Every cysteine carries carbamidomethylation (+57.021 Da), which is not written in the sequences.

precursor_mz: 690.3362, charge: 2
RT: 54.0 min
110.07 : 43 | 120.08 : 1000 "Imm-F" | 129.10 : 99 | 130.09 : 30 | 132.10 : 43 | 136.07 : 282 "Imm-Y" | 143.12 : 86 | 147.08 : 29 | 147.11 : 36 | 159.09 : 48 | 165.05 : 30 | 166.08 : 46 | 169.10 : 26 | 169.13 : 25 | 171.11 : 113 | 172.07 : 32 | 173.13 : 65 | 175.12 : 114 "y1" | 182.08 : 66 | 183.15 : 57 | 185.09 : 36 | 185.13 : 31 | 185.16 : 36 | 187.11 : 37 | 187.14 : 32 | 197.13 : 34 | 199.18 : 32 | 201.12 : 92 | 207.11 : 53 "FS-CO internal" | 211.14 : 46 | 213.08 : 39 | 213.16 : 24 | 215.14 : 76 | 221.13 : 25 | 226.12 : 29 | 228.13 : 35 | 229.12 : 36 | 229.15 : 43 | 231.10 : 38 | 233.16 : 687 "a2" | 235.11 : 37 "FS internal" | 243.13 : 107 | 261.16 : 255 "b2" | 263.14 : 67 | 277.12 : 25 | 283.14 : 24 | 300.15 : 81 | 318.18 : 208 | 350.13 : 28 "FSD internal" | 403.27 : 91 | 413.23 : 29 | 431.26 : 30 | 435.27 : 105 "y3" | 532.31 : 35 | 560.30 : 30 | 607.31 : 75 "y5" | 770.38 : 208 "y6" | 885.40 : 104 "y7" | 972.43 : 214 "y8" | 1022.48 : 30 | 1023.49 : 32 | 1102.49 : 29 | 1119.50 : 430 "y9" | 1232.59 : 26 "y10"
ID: FIFSDYGDFLR (very strong)
Mods: none; Monoisotopic mass: 1378.6558 Da; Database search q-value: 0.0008; Observed mass: 1378.658 Da; Order not shown by the fragments: G7-D8, F9-L10

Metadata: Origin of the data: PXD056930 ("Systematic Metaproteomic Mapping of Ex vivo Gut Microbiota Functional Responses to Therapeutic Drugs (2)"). Recorded for this sample: organism: human gut metagenome; material: feces (ex vivo cultured gut microbiota). Digestion: trypsin. These are HCD spectra acquired on Orbitrap Exploris 480.